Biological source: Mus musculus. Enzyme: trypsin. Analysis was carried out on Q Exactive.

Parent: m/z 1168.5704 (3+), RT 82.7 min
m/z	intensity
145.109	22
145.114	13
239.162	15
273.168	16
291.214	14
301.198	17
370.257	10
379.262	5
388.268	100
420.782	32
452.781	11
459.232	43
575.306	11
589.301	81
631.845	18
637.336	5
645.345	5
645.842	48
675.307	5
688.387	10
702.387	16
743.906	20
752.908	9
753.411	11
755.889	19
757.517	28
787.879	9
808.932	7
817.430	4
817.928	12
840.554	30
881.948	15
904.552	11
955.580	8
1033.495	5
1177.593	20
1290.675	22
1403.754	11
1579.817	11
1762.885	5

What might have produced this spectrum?
[+144.1021]-QADSETK[+144.1021]EIITEEPS[+79.9663]EEEADM[+15.9949]PK[+144.1021]PK[+144.1021] [near certain, 99%]

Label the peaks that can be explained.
[(145.109, "cleaved tag"), (273.168, "b_1"), (291.214, "y_1"), (370.257, "y_2-H2O"), (379.262, "y_4++"), (388.268, "y_2"), (420.782, "y_5-CH4SO++"), (452.781, "y_5++"), (459.232, "b_3"), (589.301, "b_8++"), (645.842, "b_9++"), (675.307, "b_5"), (702.387, "b_10++"), (743.906, "b_11-H2O++"), (752.908, "b_11++"), (753.411, "b_11++ isotope"), (757.517, "y_4"), (817.430, "b_12++"), (840.554, "y_5-CH4SO"), (881.948, "b_13++"), (904.552, "y_5"), (955.580, "y_6-CH4SO"), (1177.593, "b_8"), (1290.675, "b_9"), (1403.754, "b_10"), (1762.885, "b_13")]

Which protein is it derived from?
Nucleolar RNA helicase 2 (Ddx21, Q9JIK5), residues 104 to 128.

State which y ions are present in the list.
y1, y2, y4 and y5.

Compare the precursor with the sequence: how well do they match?
The m/z should be 1168.5660 in theory, so the error is +3.8 ppm.

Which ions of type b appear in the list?
b1, b3, b5, b8, b9, b10, b11, b12 and b13.